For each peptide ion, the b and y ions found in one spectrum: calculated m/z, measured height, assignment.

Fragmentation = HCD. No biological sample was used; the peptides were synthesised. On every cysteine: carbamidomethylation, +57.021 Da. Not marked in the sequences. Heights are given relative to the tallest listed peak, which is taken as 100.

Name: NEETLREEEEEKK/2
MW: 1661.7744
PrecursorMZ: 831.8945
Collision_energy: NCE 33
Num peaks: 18
147.113 35 y1
244.093 22 b2
275.208 53 y2
404.250 17 y3
474.183 5 b4
533.293 10 y4
630.273 5 b10++
662.336 8 y5
710.352 20 y11++
743.368 6 b6
758.842 5 b12++
791.378 6 y6
872.411 8 b7
1001.453 19 b8
1130.496 20 b9
1259.539 41 b10
1388.581 100 b11
1516.676 36 b12

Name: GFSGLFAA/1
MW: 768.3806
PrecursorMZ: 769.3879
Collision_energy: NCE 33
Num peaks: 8
161.092 22 y2
205.097 41 b2
292.129 51 b3
308.160 35 y3
349.151 67 b4
462.235 100 b5
609.303 19 b6
680.340 12 b7

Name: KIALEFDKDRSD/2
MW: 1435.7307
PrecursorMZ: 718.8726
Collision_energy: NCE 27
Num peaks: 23
242.186 12 b2
313.223 12 b3
377.178 25 y3
426.307 14 b4
492.205 11 y4
506.223 3 y8++
555.350 14 b5
562.765 8 y9++
598.283 100 y10++
608.838 16 b10++
620.300 43 y5
652.354 17 b11++
654.825 60 y11++
702.419 7 b6
735.327 17 y6
817.445 19 b7
882.395 41 y7
945.540 4 b8
1011.438 44 y8
1060.567 10 b9
1124.522 28 y9
1195.559 57 y10
1308.643 16 y11

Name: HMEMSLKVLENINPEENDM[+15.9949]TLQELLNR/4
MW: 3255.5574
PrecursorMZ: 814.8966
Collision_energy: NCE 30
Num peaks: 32
175.119 37 y1
269.107 27 b2
289.162 30 y2
398.149 9 b3
402.246 38 y3
443.261 2 y7++
478.738 3 b8++
515.330 39 y4
529.190 7 b4
535.280 4 b9++
567.303 4 y9++
599.802 8 b10++
644.373 60 y5
656.823 16 b11++
708.663 2 b18+++
713.365 17 b12++
729.306 16 b6
770.387 35 b13++
772.431 100 y6
818.913 4 b14++
857.401 11 b7
859.407 4 y14++
883.434 9 b15++
885.515 40 y7
947.956 4 b16++
956.469 7 b8
986.563 32 y8
1062.490 7 b18++
1133.598 4 y9
1198.596 8 b10
1425.723 9 b12
1539.766 8 b13

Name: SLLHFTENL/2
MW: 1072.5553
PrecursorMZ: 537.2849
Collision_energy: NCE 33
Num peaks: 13
132.102 72 y1
201.123 43 b2
246.145 32 y2
314.207 3 b3
414.716 4 b7++
451.266 100 b4
471.738 2 b8++
598.335 84 b5
699.382 57 b6
760.362 4 y6
828.425 70 b7
873.446 8 y7
942.468 46 b8

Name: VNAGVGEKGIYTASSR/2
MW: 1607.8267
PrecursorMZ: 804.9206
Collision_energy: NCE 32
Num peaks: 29
175.119 8 y1
214.119 34 b2
262.151 4 y2
285.156 14 b3
342.177 43 b4
349.183 7 y3
420.220 10 y4
441.246 7 b5
491.769 7 y9++
498.267 3 b6
521.268 20 y5
584.801 15 y11++
627.310 5 b7
634.336 16 y12++
662.846 33 y13++
684.331 35 y6
698.365 64 y14++
755.386 45 y15++
797.415 15 y7
812.426 7 b9
854.437 92 y8
925.510 7 b10
982.532 46 y9
1088.573 3 b11
1111.574 20 y10
1168.596 100 y11
1267.664 13 y12
1324.686 22 y13
1395.723 13 y14

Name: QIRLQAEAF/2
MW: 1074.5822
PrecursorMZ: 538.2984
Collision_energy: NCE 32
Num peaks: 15
166.086 98 y1
237.123 45 y2
242.150 3 b2
320.200 7 b5++
355.719 9 b6++
398.251 6 b3
420.240 8 b7++
455.759 3 b8++
511.335 9 b4
639.394 22 b5
710.431 32 b6
834.447 10 y7
839.473 100 b7
910.510 38 b8
947.531 1 y8

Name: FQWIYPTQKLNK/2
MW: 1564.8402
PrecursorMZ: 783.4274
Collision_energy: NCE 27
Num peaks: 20
147.113 8 y1
261.156 10 y2
276.134 94 b2
374.240 4 y3
462.214 71 b3
496.282 8 y8++
502.335 6 y4
575.298 26 b4
630.393 3 y5
645.864 45 y10++
709.893 5 y11++
710.375 10 b11++
731.441 7 y6
738.361 11 b5
828.494 100 y7
991.557 98 y8
1104.641 36 y9
1290.720 45 y10
1305.699 4 b10
1419.742 2 b11

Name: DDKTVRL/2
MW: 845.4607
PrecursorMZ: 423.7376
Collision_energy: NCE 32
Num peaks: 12
132.102 2 y1
231.061 5 b2
288.203 6 y2
308.711 18 y5++
358.190 8 b6++
359.156 1 b3
366.224 20 y6++
387.271 22 y3
460.204 3 b4
488.319 100 y4
616.414 20 y5
731.441 3 y6

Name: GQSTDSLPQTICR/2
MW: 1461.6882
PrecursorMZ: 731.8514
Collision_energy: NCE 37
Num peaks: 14
175.119 8 y1
186.087 21 b2
273.119 5 b3
335.150 9 y2
387.700 3 y6++
448.234 5 y3
549.281 7 y4
677.340 4 y5
774.393 100 y6
887.477 9 y7
974.509 20 y8
1089.536 12 y9
1190.583 7 y10
1277.615 12 y11

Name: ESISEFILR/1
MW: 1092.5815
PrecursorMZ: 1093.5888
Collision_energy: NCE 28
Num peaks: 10
175.119 92 y1
288.203 7 y2
417.198 8 b4
546.241 19 b5
548.355 100 y4
693.309 46 b6
806.393 19 b7
877.514 10 y7
919.477 8 b8
964.546 96 y8

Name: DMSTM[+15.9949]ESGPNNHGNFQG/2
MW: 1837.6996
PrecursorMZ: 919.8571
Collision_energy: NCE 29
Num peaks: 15
204.098 34 y2
247.075 53 b2
334.107 18 b3
351.166 21 y3
435.154 16 b4
659.290 30 y6
702.784 11 y13++
711.232 13 b6
744.778 11 b14++
773.333 20 y7
984.428 60 y9
1041.450 100 y10
1128.482 98 y11
1257.524 41 y12
1404.560 16 y13

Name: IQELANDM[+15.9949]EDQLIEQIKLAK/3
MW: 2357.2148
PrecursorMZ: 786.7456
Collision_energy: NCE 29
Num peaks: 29
147.113 13 y1
218.150 23 y2
242.150 100 b2
331.234 23 y3
371.193 76 b3
459.329 31 y4
471.803 3 y8++
484.277 17 b4
555.314 8 b5
572.413 13 y5
592.374 4 y10++
649.888 5 y11++
700.472 18 y6
787.927 14 y13++
829.514 51 y7
845.440 19 y14++
902.461 42 y15++
937.980 74 y16++
942.598 37 y8
994.522 50 y17++
1055.682 19 y9
1059.043 87 y18++
1106.562 3 b19++
1123.073 8 y19++
1183.741 13 y10
1298.768 10 y11
1303.547 7 b11
1427.810 5 y12
1574.846 3 y13